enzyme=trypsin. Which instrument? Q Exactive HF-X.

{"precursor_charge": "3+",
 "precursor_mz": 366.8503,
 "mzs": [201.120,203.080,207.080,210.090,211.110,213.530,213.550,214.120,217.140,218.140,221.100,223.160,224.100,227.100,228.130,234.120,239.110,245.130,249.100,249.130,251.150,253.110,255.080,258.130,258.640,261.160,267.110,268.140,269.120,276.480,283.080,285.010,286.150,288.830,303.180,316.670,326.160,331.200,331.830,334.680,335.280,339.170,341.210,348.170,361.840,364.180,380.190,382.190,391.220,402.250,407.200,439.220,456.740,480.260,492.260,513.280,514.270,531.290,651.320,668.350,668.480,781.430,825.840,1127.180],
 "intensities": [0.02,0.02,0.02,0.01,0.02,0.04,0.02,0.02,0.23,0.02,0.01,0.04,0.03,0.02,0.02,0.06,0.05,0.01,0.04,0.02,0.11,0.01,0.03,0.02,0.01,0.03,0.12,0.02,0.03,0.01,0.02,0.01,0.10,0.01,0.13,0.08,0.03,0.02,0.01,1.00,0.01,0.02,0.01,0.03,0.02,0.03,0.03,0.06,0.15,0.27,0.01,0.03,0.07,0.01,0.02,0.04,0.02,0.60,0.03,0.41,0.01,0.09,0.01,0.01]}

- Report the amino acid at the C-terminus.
  R, arginine.

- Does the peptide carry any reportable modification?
  No, none to report.

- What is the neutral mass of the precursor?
  Evaluating 3 × (m/z − 1.00728) gives 1097.529 Da.

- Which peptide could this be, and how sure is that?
  DAMIHEVQR [confident, 99%]

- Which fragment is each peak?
  249.100 (int HE-H2O), 251.150 (int IH), 267.110 (int HE), 286.150 (y2-NH3), 303.180 (y2), 326.160 (y5-NH3++), 334.680 (y5++), 382.190 (int MIH), 391.220 (y6++), 402.250 (y3), 456.740 (y7++), 492.260 (y8++), 513.280 (y4-H2O), 514.270 (y4-NH3), 531.290 (y4), 651.320 (y5-NH3), 668.350 (y5), 781.430 (y6)

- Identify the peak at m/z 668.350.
  At m/z 668.350: y5, corresponding to the last 5 residues (HEVQR), charge 1+.

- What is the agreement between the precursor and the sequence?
  The theoretical m/z is 366.8502, which gives an error of +0.3 ppm.